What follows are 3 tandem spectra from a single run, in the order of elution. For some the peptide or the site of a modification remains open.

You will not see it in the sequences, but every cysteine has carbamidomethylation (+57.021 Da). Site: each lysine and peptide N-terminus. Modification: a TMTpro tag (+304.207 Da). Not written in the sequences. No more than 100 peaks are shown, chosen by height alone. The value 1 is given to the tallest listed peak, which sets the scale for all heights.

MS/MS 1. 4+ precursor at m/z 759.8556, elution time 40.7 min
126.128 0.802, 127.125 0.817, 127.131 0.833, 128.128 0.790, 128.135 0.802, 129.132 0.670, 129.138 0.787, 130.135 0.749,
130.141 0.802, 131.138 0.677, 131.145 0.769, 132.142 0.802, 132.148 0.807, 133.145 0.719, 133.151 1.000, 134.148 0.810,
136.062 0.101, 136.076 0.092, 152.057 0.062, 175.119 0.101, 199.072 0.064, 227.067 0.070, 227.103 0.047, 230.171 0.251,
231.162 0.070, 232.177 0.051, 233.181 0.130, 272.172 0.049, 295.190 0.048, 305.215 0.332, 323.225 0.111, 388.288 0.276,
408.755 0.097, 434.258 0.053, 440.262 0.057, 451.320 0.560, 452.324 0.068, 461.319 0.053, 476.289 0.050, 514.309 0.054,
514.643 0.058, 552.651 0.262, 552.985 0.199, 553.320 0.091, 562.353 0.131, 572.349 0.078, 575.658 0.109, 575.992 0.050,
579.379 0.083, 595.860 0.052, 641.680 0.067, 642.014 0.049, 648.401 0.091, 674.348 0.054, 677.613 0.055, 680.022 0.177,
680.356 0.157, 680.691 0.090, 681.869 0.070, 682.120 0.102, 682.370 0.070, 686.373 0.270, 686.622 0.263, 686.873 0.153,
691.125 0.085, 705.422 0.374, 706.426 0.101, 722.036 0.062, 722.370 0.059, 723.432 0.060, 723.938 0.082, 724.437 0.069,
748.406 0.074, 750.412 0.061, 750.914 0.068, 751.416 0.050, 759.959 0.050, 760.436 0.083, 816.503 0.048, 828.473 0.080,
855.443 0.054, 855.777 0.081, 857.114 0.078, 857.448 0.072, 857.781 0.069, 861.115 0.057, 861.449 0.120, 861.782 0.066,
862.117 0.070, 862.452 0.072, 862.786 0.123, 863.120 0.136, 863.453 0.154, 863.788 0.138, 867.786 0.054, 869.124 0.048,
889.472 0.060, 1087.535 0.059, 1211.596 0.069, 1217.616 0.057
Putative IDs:
1. RQINYKEDS[Phospho]ES[Phospho]DGS[Phospho]QK | 0.90
Chemical formula: C100[13C]21H200N27[15N]6O50P3
Backbone bonds with an ion: 8 of 15
Protein: Remodeling and spacing factor 1 (Rsf1, E9PWW9)
Measured neutral mass: 3035.393 Da
Ion assignments: 126.128 [reporter ion], 127.125 [reporter ion], 127.131 [reporter ion], 128.128 [reporter ion], 128.135 [reporter ion], 129.132 [reporter ion], 129.138 [reporter ion], 130.135 [reporter ion], 130.141 [reporter ion], 131.138 [reporter ion], 131.145 [reporter ion], 132.142 [reporter ion], 132.148 [reporter ion], 133.145 [reporter ion], 133.151 [reporter ion], 134.148 [reporter ion], 136.076 [imm(Y)], 231.162 [b1++], 295.190 [b2++], 305.215 [tag ion], 408.755 [b4++], 451.320 [y1], 452.324 [y1 13C], 461.319 [b1], 514.309 [b7+++], 514.643 [b7+++ 13C], 552.651 [b8+++], 552.985 [b8+++ 13C], 553.320 [b8+++ 13C2], 562.353 [y2-NH3], 572.349 [b2-NH3], 579.379 [y2], 648.401 [y3-H3PO4], 686.622 [y11+++], 705.422 [y4-H3PO4], 706.426 [y4-H3PO4 13C], 816.503 [b4], 828.473 [b8++]

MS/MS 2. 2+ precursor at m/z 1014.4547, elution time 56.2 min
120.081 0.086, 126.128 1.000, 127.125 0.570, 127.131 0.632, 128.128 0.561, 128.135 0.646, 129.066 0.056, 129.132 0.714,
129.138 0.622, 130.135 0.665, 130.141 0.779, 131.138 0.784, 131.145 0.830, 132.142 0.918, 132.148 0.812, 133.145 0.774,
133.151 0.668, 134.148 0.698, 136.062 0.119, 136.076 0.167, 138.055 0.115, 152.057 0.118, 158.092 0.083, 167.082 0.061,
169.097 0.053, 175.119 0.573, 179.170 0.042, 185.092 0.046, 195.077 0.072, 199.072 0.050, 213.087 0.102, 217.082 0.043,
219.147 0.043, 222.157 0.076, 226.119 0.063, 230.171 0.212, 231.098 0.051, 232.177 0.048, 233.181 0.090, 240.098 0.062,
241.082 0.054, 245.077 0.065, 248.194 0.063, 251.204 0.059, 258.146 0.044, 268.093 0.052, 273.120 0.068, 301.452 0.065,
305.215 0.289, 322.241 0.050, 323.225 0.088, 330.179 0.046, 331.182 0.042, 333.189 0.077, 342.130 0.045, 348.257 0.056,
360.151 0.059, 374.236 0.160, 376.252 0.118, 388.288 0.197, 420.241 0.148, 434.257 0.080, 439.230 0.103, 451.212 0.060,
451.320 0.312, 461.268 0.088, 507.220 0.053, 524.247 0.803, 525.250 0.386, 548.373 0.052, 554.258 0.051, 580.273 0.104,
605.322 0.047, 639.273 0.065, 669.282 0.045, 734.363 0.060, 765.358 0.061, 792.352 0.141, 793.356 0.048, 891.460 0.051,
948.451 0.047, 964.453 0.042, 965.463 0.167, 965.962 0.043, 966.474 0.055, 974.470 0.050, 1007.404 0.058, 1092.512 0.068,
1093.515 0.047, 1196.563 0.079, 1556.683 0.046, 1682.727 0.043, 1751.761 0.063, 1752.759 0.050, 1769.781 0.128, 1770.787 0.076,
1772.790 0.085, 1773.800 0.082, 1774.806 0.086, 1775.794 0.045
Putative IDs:
1. S[Phospho]SGSETEQVVDFSDR picked at isotope +1 | 0.75
2. SS[Phospho]GSETEQVVDFSDR picked at isotope +1 | 0.20
Protein: Histone acetyltransferase KAT7 (Kat7, Q5SVQ0)
Measured neutral mass: 2026.895 Da (M+1 peak)
Ion assignments under the best match: 120.081 [imm(F)], 126.128 [reporter ion], 127.125 [reporter ion], 127.131 [reporter ion], 128.128 [reporter ion], 128.135 [reporter ion], 129.132 [reporter ion], 129.138 [reporter ion], 130.135 [reporter ion], 130.141 [reporter ion], 131.138 [reporter ion], 131.145 [reporter ion], 132.142 [reporter ion], 132.148 [reporter ion], 133.145 [reporter ion], 133.151 [reporter ion], 134.148 [reporter ion], 158.092 [y1-NH3], 175.119 [y1], 273.120 [y2-NH3], 305.215 [tag ion], 360.151 [y3-NH3], 461.268 [b2-H3PO4], 507.220 [y4-NH3], 524.247 [y4], 525.250 [y4 13C], 605.322 [b4-H3PO4], 639.273 [y5], 734.363 [b5-H3PO4], 948.451 [y8-NH3], 964.453 [b7-H3PO4], 965.463 [y8], 966.474 [y8 13C], 1092.512 [b8-H3PO4], 1093.515 [b8-H3PO4 13C]

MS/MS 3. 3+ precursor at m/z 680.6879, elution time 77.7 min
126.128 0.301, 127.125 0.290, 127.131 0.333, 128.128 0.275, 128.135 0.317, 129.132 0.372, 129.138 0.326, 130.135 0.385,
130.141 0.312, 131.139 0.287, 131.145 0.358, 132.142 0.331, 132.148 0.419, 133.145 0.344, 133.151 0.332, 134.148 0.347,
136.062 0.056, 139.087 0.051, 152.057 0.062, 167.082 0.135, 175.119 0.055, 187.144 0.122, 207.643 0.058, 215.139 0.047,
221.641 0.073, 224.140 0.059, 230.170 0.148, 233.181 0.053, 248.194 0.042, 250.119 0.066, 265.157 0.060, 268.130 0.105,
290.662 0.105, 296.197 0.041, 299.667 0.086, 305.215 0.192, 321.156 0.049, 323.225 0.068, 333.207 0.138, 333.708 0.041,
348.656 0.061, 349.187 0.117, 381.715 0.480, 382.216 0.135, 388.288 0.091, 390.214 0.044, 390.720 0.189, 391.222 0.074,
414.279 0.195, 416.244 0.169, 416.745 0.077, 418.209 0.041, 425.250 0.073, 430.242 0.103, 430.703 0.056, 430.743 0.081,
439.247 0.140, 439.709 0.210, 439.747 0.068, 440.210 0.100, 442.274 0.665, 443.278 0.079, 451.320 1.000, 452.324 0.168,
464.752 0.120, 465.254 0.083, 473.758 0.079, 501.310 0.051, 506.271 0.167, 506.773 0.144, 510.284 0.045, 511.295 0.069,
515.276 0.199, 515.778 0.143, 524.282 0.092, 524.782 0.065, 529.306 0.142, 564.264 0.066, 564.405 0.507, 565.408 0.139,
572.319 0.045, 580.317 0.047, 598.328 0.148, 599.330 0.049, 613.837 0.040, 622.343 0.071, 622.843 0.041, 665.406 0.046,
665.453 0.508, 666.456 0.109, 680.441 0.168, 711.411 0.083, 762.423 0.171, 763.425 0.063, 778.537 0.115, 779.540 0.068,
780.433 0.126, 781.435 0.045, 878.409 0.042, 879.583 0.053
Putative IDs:
1. HSS[Phospho]IS[Phospho]PSTLTLK picked at isotope +1 | 0.95
Chemical formula: C71[13C]14H147N17[15N]4O31P2
Backbone bonds with an ion: 8 of 11
Protein: Cyclin-dependent kinase 13 (Cdk13, Q69ZA1)
Measured neutral mass: 2039.042 Da (M+1 peak)
Ion assignments: 126.128 [reporter ion], 127.125 [reporter ion], 127.131 [reporter ion], 128.128 [reporter ion], 128.135 [reporter ion], 129.132 [reporter ion], 129.138 [reporter ion], 130.135 [reporter ion], 130.141 [reporter ion], 131.139 [reporter ion], 131.145 [reporter ion], 132.142 [reporter ion], 132.148 [reporter ion], 133.145 [reporter ion], 133.151 [reporter ion], 134.148 [reporter ion], 187.144 [int. TL-CO], 215.139 [int. TL], 221.641 [b1++], 265.157 [b2++], 299.667 [b3-H3PO4++], 305.215 [tag ion], 348.656 [b3++], 414.279 [a1], 439.709 [b5-H3PO4++], 440.210 [b5-H3PO4++ 13C], 442.274 [b1], 443.278 [b1 13C], 451.320 [y1], 452.324 [y1 13C], 501.310 [a2], 511.295 [b2-H2O], 529.306 [b2], 564.405 [y2], 565.408 [y2 13C], 598.328 [b3-H3PO4], 599.330 [b3-H3PO4 13C], 665.453 [y3], 666.456 [y3 13C], 711.411 [b4-H3PO4], 778.537 [y4], 779.540 [y4 13C], 878.409 [b5-H3PO4], 879.583 [y5]

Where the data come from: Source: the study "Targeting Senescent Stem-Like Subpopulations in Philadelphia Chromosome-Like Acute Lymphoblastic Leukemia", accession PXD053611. Sample origin: Mus musculus. Recorded for this sample: run type: fraction series; material: leukemia cells from xenograft; health: CRLF2-rearranged Ph-like B-cell acute lymphoblastic leukemia; treatment: ruxolitinib in vivo; extract: TiO2 phosphopeptide enrichment; mixed channels: ruxolitinib 0, 3, 7, 28, 56 days in two xenograft models; fraction: 5. Proteolysis was carried out with trypsin. The fragmentation method was HCD, and the measurements were made on Q Exactive HF.